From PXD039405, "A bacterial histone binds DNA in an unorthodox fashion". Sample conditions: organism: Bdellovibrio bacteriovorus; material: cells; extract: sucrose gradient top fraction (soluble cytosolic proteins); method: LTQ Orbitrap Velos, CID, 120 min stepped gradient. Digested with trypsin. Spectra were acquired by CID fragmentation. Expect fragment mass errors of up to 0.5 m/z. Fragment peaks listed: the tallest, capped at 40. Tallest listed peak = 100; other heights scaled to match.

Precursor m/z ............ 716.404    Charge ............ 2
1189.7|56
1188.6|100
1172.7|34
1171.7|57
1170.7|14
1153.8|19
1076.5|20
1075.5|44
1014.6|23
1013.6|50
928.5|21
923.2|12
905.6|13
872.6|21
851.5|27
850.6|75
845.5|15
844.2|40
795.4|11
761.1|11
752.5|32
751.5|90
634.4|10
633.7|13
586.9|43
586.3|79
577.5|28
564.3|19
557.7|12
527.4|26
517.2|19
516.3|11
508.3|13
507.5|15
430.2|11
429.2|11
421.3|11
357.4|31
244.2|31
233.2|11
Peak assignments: y2 +PK (244.2) | y3 +L (357.4) | y5 +GI (527.4) | y7 +SH (751.5) | y8 +V (850.6) | y9 +Y (1013.6) | y9²⁺ (507.5) | y11 +GT (1171.7) | y11²⁺ (586.3) | b8 (905.6) | b10 +GI (1075.5) | b11 +L (1188.6) | y11-H2O²⁺ (577.5) | b5-H2O (564.3) | b11-H2O (1170.7) | a2 (233.2) | y7+i (752.5) | y8+i (851.5) | y9+i (1014.6) | b10+i (1076.5) | y11+i (1172.7) | b11+i (1189.7)
Rank 1: FLGTYVSHGILPK
Probability: 0.99
Other candidates: -
Modified residues: none
Chemical formula: C69H106N16O17
Cleavages seen: 7 of 12
From protein: Pyruvate, phosphate dikinase (B9G79_12955, A0A1Z3NAB0)
Species: Bdellovibrio bacteriovorus